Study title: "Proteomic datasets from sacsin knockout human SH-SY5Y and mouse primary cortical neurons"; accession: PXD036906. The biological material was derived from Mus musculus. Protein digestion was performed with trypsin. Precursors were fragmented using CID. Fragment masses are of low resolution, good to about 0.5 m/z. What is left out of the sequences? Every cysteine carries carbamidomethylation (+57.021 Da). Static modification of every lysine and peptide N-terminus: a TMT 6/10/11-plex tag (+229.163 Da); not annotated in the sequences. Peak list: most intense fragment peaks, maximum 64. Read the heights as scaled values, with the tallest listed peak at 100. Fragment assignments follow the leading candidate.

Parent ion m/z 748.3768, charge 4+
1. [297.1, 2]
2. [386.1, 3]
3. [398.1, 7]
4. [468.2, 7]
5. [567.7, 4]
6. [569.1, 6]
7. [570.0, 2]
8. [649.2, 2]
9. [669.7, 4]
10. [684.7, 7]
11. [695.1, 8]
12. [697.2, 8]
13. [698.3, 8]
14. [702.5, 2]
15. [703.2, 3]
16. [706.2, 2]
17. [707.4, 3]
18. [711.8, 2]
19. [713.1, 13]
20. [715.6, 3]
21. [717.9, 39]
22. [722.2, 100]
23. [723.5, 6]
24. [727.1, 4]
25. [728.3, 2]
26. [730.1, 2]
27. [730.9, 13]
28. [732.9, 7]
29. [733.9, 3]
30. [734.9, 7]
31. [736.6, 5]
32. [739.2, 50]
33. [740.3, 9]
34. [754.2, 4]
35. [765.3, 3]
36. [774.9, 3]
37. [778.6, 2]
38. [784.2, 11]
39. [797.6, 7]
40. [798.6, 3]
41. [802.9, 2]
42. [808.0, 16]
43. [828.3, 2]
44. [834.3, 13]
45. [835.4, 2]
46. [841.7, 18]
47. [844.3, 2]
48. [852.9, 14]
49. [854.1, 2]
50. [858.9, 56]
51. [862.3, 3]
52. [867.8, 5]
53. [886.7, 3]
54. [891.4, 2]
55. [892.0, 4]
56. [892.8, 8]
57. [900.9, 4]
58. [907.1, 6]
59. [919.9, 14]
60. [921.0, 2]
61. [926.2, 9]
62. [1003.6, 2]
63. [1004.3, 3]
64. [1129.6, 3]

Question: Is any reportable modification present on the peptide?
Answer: No, none to report.

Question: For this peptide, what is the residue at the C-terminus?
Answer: The residue is arginine (R).

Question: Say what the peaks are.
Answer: 468.2 -> y4; 722.2 -> y20+++; 919.9 -> b13++

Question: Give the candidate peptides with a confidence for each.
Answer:
  LIQQDHFWAPEEDPATEGGATPVPR (99%)

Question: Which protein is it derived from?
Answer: Capping protein, Arp2/3 and myosin-I linker protein 2 (Carmil2, Q3V3V9), residues 956 to 980.

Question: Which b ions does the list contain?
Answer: b13.

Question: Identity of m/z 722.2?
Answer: The peak at m/z 722.2 is y20+++: the last 20 residues (HFWAPEEDPATEGGATPVPR), charge 3+.

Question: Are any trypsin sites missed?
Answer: Zero.